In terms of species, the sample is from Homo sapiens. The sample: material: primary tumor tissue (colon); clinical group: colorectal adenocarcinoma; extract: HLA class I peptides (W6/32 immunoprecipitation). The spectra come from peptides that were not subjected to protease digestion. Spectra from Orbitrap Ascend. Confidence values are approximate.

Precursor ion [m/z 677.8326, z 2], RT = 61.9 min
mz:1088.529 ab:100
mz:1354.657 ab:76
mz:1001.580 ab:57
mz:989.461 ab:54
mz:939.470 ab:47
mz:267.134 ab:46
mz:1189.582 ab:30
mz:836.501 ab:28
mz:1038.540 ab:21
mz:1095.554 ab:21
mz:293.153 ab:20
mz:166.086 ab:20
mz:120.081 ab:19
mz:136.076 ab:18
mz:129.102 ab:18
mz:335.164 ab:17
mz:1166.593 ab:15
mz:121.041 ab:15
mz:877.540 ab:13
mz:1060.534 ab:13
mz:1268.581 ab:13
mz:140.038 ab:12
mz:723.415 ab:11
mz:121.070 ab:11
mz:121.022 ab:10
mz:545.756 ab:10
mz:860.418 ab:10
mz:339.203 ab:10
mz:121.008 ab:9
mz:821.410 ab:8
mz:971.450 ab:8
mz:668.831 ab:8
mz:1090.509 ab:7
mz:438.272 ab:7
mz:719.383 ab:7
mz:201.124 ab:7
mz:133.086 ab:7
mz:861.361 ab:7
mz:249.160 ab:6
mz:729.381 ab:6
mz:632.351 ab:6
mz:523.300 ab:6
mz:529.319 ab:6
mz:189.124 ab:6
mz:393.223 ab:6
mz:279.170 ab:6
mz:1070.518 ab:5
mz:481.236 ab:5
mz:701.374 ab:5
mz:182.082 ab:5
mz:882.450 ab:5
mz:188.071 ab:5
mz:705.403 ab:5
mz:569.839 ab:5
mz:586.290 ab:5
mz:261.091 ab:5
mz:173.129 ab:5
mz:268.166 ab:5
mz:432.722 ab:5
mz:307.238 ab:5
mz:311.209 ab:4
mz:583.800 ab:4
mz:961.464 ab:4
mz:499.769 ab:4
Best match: KVKDEEMEVTF
Estimated confidence: confident
PTMs: none | Calculated mass: 1353.6486 Da | Intensity explained: 43% | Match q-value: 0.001 | Organism: Homo sapiens | Observed mass: 1353.651 Da | Order not fixed by the main ion series: K1-E6
Peak labels:
mz:1088.529 ab:100 <b9>
mz:1354.657 ab:76 <p>
mz:1001.580 ab:57 <unassigned>
mz:989.461 ab:54 <b8>
mz:939.470 ab:47 <unassigned>
mz:267.134 ab:46 <y2>
mz:1189.582 ab:30 <b10>
mz:836.501 ab:28 <unassigned>
mz:1038.540 ab:21 <unassigned>
mz:1095.554 ab:21 <unassigned>
mz:293.153 ab:20 <unassigned>
mz:166.086 ab:20 <y1>
mz:120.081 ab:19 <immonium F>
mz:136.076 ab:18 <unassigned>
mz:129.102 ab:18 <unassigned>
mz:335.164 ab:17 <unassigned>
mz:1166.593 ab:15 <unassigned>
mz:121.041 ab:15 <unassigned>
mz:877.540 ab:13 <unassigned>
mz:1060.534 ab:13 <a9>
mz:1268.581 ab:13 <unassigned>
mz:140.038 ab:12 <unassigned>
mz:723.415 ab:11 <unassigned>
mz:121.070 ab:11 <unassigned>
mz:121.022 ab:10 <unassigned>
mz:545.756 ab:10 <unassigned>
mz:860.418 ab:10 <b7>
mz:339.203 ab:10 <unassigned>
mz:121.008 ab:9 <unassigned>
mz:821.410 ab:8 <unassigned>
mz:971.450 ab:8 <b8-H2O>
mz:668.831 ab:8 <p-H2O^2>
mz:1090.509 ab:7 <unassigned>
mz:438.272 ab:7 <unassigned>
mz:719.383 ab:7 <unassigned>
mz:201.124 ab:7 <unassigned>
mz:133.086 ab:7 <unassigned>
mz:861.361 ab:7 <unassigned>
mz:249.160 ab:6 <unassigned>
mz:729.381 ab:6 <b6>
mz:632.351 ab:6 <unassigned>
mz:523.300 ab:6 <unassigned>
mz:529.319 ab:6 <unassigned>
mz:189.124 ab:6 <unassigned>
mz:393.223 ab:6 <unassigned>
mz:279.170 ab:6 <unassigned>
mz:1070.518 ab:5 <b9-H2O>
mz:481.236 ab:5 <unassigned>
mz:701.374 ab:5 <unassigned>
mz:182.082 ab:5 <unassigned>
mz:882.450 ab:5 <unassigned>
mz:188.071 ab:5 <unassigned>
mz:705.403 ab:5 <unassigned>
mz:569.839 ab:5 <unassigned>
mz:586.290 ab:5 <b10-H2O^2>
mz:261.091 ab:5 <unassigned>
mz:173.129 ab:5 <unassigned>
mz:268.166 ab:5 <unassigned>
mz:432.722 ab:5 <unassigned>
mz:307.238 ab:5 <unassigned>
mz:311.209 ab:4 <unassigned>
mz:583.800 ab:4 <unassigned>
mz:961.464 ab:4 <a8>
mz:499.769 ab:4 <unassigned>